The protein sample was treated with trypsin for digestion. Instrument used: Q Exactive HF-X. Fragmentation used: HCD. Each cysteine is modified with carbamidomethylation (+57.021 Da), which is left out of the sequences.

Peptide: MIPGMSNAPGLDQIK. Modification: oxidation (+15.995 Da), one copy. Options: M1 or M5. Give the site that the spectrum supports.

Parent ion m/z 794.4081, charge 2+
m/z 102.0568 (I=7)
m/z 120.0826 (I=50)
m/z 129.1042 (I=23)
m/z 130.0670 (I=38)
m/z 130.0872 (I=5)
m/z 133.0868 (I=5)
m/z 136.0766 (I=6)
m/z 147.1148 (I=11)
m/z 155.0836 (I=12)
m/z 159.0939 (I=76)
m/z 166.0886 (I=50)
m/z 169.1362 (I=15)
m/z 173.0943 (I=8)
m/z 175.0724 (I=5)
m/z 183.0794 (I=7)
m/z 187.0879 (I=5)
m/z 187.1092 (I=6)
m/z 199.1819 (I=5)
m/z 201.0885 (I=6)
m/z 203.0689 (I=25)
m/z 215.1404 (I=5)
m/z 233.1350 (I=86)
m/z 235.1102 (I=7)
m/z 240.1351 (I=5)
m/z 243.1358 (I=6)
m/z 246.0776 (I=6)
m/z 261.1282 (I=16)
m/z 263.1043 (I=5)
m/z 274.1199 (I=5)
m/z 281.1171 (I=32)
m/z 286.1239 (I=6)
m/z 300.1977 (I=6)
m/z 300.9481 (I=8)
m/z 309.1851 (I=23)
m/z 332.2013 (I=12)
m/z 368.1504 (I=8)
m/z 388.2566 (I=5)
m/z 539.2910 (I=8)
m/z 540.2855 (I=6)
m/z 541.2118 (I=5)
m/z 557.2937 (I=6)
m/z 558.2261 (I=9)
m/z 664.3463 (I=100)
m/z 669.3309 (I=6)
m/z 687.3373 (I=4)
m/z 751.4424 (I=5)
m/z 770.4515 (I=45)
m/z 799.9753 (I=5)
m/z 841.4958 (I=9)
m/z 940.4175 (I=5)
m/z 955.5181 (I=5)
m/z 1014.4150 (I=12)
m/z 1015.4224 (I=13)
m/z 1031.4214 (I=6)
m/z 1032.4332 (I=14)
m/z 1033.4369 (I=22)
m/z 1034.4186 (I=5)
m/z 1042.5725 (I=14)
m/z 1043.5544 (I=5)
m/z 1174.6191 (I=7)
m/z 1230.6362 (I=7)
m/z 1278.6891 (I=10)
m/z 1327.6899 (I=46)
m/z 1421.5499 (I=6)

M1 carries the modification: M(+15.99)IPGMSNAPGLDQIK. The site that agrees with b_2+ at 261.1282, y_13++ at 664.3463 and y_13+ at 1327.6899 is M1 and not M5.

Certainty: 99%
Identified fragments: 129.1042: y_1-H2O+; 130.0872: y_1-NH3+; 147.1148: y_1+; 233.1350: a_2+; 261.1282: b_2+; 286.1239: int. PGM; 388.2566: y_3+; 664.3463: y_13++; 770.4515: y_7+; 841.4958: y_8+; 955.5181: y_9+; 1042.5725: y_10+; 1230.6362: y_12+; 1327.6899: y_13+